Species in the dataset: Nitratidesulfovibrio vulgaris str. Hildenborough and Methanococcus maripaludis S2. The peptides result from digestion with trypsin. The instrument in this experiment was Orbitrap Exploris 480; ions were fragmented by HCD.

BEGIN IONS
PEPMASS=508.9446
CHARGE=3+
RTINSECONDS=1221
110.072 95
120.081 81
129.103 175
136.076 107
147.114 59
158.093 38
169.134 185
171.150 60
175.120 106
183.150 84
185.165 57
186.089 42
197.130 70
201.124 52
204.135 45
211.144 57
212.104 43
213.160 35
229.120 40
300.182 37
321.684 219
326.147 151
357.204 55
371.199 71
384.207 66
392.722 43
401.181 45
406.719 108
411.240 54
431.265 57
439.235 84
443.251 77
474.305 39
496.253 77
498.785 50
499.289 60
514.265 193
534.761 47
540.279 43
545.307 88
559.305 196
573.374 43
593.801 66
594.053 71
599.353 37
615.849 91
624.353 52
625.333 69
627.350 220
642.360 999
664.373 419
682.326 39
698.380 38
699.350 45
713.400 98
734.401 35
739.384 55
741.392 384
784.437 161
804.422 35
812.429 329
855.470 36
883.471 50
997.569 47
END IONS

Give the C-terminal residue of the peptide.
Lysine, written K.

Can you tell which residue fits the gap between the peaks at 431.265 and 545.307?
The difference is 114.042, which corresponds to asparagine (N), residue mass 114.043.

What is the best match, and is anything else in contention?
- ERDLLNAAPNNLGK: 99%

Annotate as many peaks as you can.
y1-H2O at 129.103; y1 at 147.114; int. NA-CO at 158.093; int. NA at 186.089; int. DL-CO at 201.124; y2 at 204.135; int. PN at 212.104; int. DL at 229.120; y6++ at 321.684; int. PNN at 326.147; y7++ at 357.204; b6++ at 371.199; y8-NH3++ at 384.207; y8++ at 392.722; b3 at 401.181; b7++ at 406.719; y4 at 431.265; int. PNNL at 439.235; b4-H2O at 496.253; b4 at 514.265; y5 at 545.307; a5 at 599.353; y6-NH3 at 625.333; b5 at 627.350; y6 at 642.360; y7 at 713.400; b6 at 741.392; y8 at 784.437; b7 at 812.429; a8 at 855.470; b8 at 883.471

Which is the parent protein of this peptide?
Membrane protein insertase YidC (yidC, Q72D53, Nitratidesulfovibrio vulgaris), residues 305 to 318.

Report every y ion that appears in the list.
y1, y2, y4, y5, y6, y7 and y8.